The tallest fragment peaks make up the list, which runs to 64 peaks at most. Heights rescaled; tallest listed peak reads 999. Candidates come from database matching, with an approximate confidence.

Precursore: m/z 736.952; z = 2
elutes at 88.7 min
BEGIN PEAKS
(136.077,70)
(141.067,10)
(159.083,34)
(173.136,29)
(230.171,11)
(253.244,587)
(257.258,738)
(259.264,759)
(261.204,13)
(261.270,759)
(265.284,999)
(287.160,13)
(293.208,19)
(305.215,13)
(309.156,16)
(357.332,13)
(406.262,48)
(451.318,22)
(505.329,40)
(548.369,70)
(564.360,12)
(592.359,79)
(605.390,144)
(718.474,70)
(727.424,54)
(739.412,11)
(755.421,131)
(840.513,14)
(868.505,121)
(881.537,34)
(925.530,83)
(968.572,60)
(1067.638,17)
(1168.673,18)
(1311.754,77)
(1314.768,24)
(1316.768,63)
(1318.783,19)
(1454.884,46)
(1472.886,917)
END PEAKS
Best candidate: [+304.2071]-TVSYLGPK[+304.2071] [99%]
Modifications: a TMTpro tag on the N-terminus and a TMTpro tag on K8
Formula: C56[13C]14H115N11[15N]4O18
Calculated mass: 1471.8896 Da
Share of listed intensity explained: 32%
Cleavages seen: 7 of 7
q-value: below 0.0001
Protein match: Copper transport protein ATOX1 (Atox1, A0A9J7GE91)
Position in protein: 82-89
Species: Cricetulus griseus
Neutral mass: 1471.889 Da
Residues whose order the peaks leave open: none
Peak identities: 136.077 -> immonium Y, 305.215 -> cleaved tag, 406.262 -> b1+, 451.318 -> y1+, 505.329 -> b2+, 548.369 -> y2+, 564.360 -> a3+, 592.359 -> b3+, 605.390 -> y3+, 718.474 -> y4+, 727.424 -> a4+, 755.421 -> b4+, 840.513 -> a5+, 868.505 -> b5+, 881.537 -> y5+, 925.530 -> b6+, 968.572 -> y6+, 1067.638 -> y7+, 1472.886 -> prec+

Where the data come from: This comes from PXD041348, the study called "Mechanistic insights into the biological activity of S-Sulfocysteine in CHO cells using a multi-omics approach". The sample comes from Cricetulus griseus. Experimental condition: run type: fraction series; strain: CHO-K1 GS; material: cells; extract: tryptic peptides, high pH reversed-phase fraction; fraction: fraction 4. The proteins had been digested by trypsin. The experiment used timsTOF Pro as its mass spectrometer.